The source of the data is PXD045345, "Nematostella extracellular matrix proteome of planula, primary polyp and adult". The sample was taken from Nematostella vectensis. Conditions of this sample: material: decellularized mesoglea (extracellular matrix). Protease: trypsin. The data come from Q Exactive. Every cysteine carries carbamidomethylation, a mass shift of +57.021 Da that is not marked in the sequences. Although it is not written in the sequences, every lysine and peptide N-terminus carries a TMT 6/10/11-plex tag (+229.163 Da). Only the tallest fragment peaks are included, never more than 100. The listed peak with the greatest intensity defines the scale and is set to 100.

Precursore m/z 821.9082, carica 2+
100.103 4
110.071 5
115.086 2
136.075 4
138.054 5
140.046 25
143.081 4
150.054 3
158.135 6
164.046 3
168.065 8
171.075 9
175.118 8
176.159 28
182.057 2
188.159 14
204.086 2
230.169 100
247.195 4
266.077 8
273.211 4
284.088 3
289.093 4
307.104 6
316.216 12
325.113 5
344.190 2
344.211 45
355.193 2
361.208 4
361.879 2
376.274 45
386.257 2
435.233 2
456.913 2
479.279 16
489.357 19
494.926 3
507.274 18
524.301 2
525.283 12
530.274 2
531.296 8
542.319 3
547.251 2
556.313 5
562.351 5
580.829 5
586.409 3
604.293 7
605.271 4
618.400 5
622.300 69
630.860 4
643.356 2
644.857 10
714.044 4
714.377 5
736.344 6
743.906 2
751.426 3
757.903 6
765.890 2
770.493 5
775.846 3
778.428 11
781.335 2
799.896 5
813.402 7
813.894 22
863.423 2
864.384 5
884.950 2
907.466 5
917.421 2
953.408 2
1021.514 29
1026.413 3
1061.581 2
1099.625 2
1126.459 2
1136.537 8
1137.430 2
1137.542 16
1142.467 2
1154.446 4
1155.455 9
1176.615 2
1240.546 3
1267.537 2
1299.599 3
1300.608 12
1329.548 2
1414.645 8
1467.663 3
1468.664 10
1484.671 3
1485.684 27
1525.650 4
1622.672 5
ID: NYDNECELK
Conf.: 99%
Runners-up: n/a
Chemical formula: C64[13C]8H113N15[15N]2O24S
Monoisotopic mass: 1641.8074 Da
Precursor mass error: -3.4 ppm
Bond coverage: 8 of 8
Observed mass: 1641.802 Da
Residues whose order the peaks leave open: none
Annotation: 376.274 is y(1); 489.357 is y(2); 618.400 is y(3); 778.428 is y(4); 907.466 is y(5); 1021.514 is y(6); 1136.537 is y(7); 1299.599 is y(8); 344.211 is b(1); 507.274 is b(2); 622.300 is b(3); 736.344 is b(4); 1154.446 is b(7); 1267.537 is b(8); 604.293 is b(3)-H2O; 605.271 is b(3)-NH3; 1137.430 is b(7)-NH3; 316.216 is a(1); 479.279 is a(2); 1126.459 is a(7); 136.075 is imm Y; 230.169 is cleaved tag